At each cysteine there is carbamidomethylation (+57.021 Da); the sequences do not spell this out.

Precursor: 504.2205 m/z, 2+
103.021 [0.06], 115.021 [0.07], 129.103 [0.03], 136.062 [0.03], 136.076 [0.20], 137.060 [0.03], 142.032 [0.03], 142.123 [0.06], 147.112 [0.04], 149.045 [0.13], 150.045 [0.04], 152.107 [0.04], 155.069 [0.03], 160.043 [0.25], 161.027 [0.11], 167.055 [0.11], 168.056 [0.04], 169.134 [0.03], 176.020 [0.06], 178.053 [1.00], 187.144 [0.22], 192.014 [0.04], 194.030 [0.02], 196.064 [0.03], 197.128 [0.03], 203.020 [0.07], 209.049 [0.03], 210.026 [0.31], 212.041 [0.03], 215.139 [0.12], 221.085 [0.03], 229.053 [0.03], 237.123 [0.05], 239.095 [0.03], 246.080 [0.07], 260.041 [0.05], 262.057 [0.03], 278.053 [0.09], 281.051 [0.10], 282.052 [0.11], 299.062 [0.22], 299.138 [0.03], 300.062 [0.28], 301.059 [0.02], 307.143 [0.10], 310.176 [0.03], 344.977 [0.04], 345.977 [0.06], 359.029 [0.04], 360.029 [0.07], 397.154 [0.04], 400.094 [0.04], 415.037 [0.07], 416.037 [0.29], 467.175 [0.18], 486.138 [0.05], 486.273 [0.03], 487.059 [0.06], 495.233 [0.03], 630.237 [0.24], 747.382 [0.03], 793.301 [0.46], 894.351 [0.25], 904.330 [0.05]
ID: LTYYCCK (prob. 99%)
Modifications: only the fixed ones; Error: +1.2 ppm; Explained intensity: 29%; From protein: CD59 glycoprotein (CD59, P13987); Protein positions: 84-90; Protein's organism: Homo sapiens; Neutral mass: 1006.426 Da; Peptide ends: one end was not made by the enzyme
Fragment matches: 147.112 = y1 +K | 307.143 = y2 +C | 467.175 = y3 +C | 630.237 = y4 +Y | 793.301 = y5 +Y | 397.154 = y5^2 | 894.351 = y6 +T | 215.139 = b2 +LT | 129.103 = y1-H2O | 197.128 = b2-H2O | 187.144 = a2 | 136.076 = Imm-Y

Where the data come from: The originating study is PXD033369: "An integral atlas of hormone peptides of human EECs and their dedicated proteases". This sample is of Homo sapiens origin. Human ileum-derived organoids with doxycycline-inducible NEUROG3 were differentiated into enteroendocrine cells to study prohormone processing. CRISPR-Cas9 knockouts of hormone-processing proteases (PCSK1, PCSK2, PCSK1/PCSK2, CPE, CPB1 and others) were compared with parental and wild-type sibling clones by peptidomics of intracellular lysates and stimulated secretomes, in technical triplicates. Experimental condition: genotype: CPE knockout. The enzyme used for digestion was trypsin. Note that the instrument was Orbitrap Exploris 480.